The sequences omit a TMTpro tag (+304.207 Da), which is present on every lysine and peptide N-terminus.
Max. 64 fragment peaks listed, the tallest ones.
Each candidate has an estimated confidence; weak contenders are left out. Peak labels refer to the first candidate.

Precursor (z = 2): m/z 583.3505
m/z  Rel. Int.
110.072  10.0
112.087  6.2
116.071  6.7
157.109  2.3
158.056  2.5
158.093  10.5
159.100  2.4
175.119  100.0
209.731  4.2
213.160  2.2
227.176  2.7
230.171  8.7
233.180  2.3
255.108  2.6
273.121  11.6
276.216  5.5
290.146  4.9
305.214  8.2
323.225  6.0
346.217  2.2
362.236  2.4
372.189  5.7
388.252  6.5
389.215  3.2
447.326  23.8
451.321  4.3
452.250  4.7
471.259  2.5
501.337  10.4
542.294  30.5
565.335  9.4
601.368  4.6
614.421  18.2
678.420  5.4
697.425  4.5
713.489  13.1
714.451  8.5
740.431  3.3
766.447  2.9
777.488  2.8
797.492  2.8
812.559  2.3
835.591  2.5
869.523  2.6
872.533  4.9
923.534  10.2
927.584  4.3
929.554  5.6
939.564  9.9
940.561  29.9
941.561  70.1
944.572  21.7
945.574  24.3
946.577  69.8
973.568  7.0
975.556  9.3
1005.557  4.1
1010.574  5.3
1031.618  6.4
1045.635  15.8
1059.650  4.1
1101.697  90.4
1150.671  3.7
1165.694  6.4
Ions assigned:
175.12	y1 +R
290.15	y2 +D
389.22	y3 +V
601.37	y5 +LV
714.45	y6 +I
452.25	b1 +M(ox)
565.34	b2 +I
678.42	b3 +L
777.49	b4 +V
157.11	y1-H2O
158.09	y1-NH3
273.12	y2-NH3
372.19	y3-NH3
471.26	y4-NH3
697.43	y6-NH3
501.34	b2-CH4SO
614.42	b3-CH4SO
713.49	b4-CH4SO
812.56	b5-CH4SO
927.58	b6-CH4SO
973.57	b6-H2O
1165.69	parent
112.09	immonium R-NH3
305.21	tag ion
Best hit: M(ox)ILVVDR
Certainty: secure
Mods: oxidation on M1 | Calculated mass: 1164.6861 Da | Mass error: +0.3 ppm | Matched intensity: 33% | Backbone bonds with an ion: 6 of 6 | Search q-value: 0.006 | Protein: Laminin subunit alpha-4 (LAMA4, Q16363) | Protein positions: 1149-1155 | Taxon: Homo sapiens | Residues whose order the peaks leave open: none

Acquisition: Species: Homo sapiens. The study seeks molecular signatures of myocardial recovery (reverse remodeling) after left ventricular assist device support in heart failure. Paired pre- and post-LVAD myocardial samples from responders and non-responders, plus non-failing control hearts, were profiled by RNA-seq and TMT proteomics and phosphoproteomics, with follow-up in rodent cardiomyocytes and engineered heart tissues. The digesting enzyme was trypsin. Acquisition was done on Q Exactive HF-X. The software merged each recognised isotope cluster into one peak at charge 1.